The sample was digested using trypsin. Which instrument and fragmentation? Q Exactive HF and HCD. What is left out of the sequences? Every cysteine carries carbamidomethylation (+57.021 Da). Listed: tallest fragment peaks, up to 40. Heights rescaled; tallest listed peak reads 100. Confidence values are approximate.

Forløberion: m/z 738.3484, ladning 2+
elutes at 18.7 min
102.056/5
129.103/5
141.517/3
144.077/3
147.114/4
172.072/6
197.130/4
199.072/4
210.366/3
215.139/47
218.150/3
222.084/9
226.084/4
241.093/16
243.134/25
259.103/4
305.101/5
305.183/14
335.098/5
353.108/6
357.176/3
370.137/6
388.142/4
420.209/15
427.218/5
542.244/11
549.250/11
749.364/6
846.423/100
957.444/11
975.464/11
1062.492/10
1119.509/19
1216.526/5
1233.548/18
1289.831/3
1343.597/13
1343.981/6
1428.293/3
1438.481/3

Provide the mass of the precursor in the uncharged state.
The value is 1474.682 Da, the product of (m/z − 1.00728) and 2.

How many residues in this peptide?
14 residues long.

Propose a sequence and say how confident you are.
LENGSEPSLEDSAK
Estimated probability: 0.99
Next best: -

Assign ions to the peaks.
846.42 -> y(8) | 215.14 -> a(2) | 243.13 -> b(2) | 1119.51 -> y(11) | 1233.55 -> y(12) | 241.09 -> int. NGS-H2O | 420.21 -> y(4) | 305.18 -> y(3) | 975.46 -> y(9) | 542.24 -> int. PSLED | 549.25 -> y(5) | 957.44 -> y(9)-H2O | 1062.49 -> y(10) | 172.07 -> int. NG | 749.36 -> y(7) | 102.06 -> imm. E | 129.10 -> y(1)-H2O | 427.22 -> int. EPSL | 1216.53 -> y(12)-NH3 | 147.11 -> y(1) | 259.10 -> int. NGS | 218.15 -> y(2) | 357.18 -> b(3) | 144.08 -> int. NG-CO

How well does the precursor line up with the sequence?
Compared with the calculated m/z (738.3466), the error amounts to +2.4 ppm.